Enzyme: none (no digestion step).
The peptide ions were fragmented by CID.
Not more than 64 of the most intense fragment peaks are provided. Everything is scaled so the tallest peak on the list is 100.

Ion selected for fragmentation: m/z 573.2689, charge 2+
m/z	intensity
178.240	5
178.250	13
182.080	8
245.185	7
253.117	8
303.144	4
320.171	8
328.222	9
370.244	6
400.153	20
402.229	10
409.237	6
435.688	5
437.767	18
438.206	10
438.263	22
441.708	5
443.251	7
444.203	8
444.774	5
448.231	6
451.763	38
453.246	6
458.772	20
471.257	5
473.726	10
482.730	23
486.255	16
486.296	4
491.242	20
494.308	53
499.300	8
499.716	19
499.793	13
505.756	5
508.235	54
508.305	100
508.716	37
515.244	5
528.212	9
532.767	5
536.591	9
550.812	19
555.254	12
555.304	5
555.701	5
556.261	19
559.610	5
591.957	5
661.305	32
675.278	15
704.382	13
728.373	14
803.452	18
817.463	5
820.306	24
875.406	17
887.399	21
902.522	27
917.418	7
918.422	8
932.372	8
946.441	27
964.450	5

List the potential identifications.
EVNKFQM[Oxidation]AY
How sure: confident

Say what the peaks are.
{"182.080": "y1", "253.117": "y2", "400.153": "y3", "438.206": "b7-18(2+)", "453.246": "b4-18", "471.257": "b4", "473.726": "b8-18(2+)", "482.730": "b8(2+)", "528.212": "y4", "675.278": "y5", "728.373": "b6-18", "875.406": "b7-18", "917.418": "y7", "946.441": "b8-18", "964.450": "b8"}
Further peaks fit a co-eluting peptide: YRQKQVVIL, 2+, precursor 573.85. Ions: y2 245.185, b2 320.171, b3 448.231, b5 704.382, b6 803.452, b7 902.522